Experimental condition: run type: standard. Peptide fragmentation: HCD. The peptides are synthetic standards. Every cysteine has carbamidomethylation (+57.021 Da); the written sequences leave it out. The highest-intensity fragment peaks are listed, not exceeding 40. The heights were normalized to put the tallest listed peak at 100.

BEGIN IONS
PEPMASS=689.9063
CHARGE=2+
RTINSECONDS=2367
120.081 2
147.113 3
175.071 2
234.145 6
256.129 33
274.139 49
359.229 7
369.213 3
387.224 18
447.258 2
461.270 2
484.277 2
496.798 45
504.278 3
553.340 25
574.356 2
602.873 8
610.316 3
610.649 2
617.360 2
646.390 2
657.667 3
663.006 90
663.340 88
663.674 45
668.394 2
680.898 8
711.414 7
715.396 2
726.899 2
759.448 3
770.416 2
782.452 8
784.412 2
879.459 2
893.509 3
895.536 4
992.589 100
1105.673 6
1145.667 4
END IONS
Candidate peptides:
- SSVLPIAHLNISK (confident)
Modified residues: none
Calculated monoisotopic mass: 1377.7980 Da
Explained peaks: 147.113 [y1], 175.071 [b2], 234.145 [y2], 256.129 [b3-H2O], 274.139 [b3], 359.229 [a4], 369.213 [b4-H2O], 387.224 [b4], 461.270 [y4], 484.277 [b5], 496.798 [y9++], 553.340 [y10++], 574.356 [y5], 602.873 [y11++], 646.390 [y12++], 668.394 [b7], 680.898 [precursor-H2O++], 711.414 [y6], 782.452 [y7], 895.536 [y8], 992.589 [y9], 1105.673 [y10], 1145.667 [b11]